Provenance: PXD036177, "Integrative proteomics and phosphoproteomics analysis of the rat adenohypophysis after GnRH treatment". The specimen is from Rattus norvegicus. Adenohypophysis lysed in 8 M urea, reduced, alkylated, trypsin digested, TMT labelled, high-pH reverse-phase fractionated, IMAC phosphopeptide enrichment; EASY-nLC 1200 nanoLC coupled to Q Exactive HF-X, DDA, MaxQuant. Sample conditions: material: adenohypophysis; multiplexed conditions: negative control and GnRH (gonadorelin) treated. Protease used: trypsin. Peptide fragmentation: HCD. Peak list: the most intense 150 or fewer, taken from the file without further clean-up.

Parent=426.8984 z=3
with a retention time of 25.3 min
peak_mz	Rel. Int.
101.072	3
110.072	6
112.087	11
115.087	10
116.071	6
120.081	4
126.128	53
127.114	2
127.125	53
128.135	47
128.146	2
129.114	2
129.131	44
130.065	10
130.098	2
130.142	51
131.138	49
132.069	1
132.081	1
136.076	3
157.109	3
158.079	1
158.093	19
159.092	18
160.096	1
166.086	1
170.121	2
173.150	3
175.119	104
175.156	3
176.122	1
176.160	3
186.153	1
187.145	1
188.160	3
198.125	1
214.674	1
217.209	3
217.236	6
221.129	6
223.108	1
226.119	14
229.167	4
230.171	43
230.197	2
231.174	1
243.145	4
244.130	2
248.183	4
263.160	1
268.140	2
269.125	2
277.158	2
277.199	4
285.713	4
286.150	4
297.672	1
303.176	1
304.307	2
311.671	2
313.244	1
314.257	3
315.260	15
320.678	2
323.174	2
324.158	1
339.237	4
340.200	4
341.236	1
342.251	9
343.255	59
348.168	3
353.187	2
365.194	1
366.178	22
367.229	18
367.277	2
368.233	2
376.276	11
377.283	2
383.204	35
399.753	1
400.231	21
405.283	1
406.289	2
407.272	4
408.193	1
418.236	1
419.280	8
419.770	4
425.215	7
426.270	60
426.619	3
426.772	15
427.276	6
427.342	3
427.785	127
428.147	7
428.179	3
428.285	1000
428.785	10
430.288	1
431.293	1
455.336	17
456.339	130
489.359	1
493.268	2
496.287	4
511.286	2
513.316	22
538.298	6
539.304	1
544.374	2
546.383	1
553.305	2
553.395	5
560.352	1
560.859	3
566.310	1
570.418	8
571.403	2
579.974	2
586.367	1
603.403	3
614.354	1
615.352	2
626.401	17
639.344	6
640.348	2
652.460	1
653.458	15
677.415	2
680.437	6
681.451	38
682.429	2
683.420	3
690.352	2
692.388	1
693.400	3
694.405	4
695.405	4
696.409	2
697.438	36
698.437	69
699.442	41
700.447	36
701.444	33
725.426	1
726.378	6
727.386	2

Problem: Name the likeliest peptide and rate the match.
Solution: (+229.16)-HWSTLSYR (confidence 0.99)

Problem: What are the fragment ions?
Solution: 110.072 (imm(H)); 112.087 (imm(R-NH3)); 126.128 (reporter); 127.125 (reporter); 128.135 (reporter); 129.114 (imm(R)); 129.131 (reporter); 130.142 (reporter); 131.138 (reporter); 136.076 (imm(Y)); 157.109 (y1-H2O); 158.093 (y1-NH3); 159.092 (imm(W)); 160.096 (imm(W) M+1); 175.119 (y1); 176.122 (y1 M+1); 230.171 (whole tag); 231.174 (whole tag M+1); 277.158 (b2 2+); 311.671 (b3-H2O 2+); 339.237 (a1); 367.229 (b1); 368.233 (b1 M+1); 408.193 (y3-NH3); 425.215 (y3); 538.298 (y4); 539.304 (y4 M+1); 553.305 (b2); 639.344 (y5); 640.348 (y5 M+1); 726.378 (y6); 727.386 (y6 M+1)